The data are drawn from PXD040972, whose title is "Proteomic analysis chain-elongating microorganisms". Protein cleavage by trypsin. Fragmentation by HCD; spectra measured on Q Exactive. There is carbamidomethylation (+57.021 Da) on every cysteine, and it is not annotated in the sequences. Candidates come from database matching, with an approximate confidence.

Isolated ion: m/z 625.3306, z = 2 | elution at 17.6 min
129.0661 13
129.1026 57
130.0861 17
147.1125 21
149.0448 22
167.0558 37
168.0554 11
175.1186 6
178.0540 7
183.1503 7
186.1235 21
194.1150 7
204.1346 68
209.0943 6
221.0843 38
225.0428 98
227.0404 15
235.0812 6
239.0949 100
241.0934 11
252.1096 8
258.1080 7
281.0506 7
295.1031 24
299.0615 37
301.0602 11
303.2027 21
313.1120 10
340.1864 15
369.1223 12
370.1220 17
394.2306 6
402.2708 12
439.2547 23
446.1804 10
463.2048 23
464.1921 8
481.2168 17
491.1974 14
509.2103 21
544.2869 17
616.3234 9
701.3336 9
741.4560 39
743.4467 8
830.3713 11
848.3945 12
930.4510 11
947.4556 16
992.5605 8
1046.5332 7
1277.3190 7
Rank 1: EQNHPIEVVGK
Confidence: firm
Formula: C54H88N16O18
Calculated monoisotopic mass: 1248.6463 Da
Matched intensity: 41%
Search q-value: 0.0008
Observed mass: 1248.647 Da
Identified fragments: 129.10 (y1-H2O) | 130.09 (y1-NH3) | 147.11 (y1) | 186.12 (y2-H2O) | 204.13 (y2) | 258.11 (b2) | 303.20 (y3) | 340.19 (int. PIE) | 402.27 (y4) | 439.25 (int. PIEV) | 481.22 (a4) | 491.20 (b4-H2O) | 509.21 (b4) | 616.32 (prec-H2O++) | 701.33 (b6-H2O) | 741.46 (y7) | 830.37 (b7-H2O) | 848.39 (b7) | 947.46 (b8) | 992.56 (y9) | 1046.53 (b9)